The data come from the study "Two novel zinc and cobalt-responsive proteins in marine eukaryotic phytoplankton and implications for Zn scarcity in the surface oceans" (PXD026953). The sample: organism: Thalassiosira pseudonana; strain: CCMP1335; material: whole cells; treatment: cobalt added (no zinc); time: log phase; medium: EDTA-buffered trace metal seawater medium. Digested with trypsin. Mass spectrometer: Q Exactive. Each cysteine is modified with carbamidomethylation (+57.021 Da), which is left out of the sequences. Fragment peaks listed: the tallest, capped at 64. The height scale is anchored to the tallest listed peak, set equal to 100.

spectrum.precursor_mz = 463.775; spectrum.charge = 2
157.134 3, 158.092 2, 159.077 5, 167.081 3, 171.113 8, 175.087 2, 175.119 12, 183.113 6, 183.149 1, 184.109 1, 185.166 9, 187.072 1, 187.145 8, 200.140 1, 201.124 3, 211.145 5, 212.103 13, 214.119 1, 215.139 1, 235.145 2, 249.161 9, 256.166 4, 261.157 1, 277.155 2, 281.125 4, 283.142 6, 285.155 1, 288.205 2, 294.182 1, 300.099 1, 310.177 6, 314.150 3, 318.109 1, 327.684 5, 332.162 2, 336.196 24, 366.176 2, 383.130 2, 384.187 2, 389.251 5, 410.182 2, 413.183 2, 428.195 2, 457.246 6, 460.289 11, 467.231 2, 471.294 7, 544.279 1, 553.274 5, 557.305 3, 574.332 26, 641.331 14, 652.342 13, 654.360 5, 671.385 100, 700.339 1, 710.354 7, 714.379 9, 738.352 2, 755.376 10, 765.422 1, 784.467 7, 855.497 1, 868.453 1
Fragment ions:
ion	m/z
y1	175.119
y2	288.205
y3	389.251
y4	460.289
y5	574.332
y6	671.385
y6²⁺	336.196
y7	784.467
b3	256.166
y1-NH3	158.092
y5-NH3	557.305
y6-NH3	654.360
y6-NH3²⁺	327.684
internal LP-CO	183.149
internal PN-CO	184.109
internal TI-CO	187.145
internal LP	211.145
internal PN	212.103
internal TI	215.139
internal PNA	283.142
internal PNAT	384.187
Best match: AALPNATIR [99%]
Mods: none; Intensity explained: 59%; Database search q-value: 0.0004; Measured neutral mass: 925.535 Da
Probable co-eluting peptide: AVNPSFYK (2+, m/z 463.24): b2 171.113, b3 285.155, y2 310.177, y3 457.246, y4 544.279, y5 641.331, y6 755.376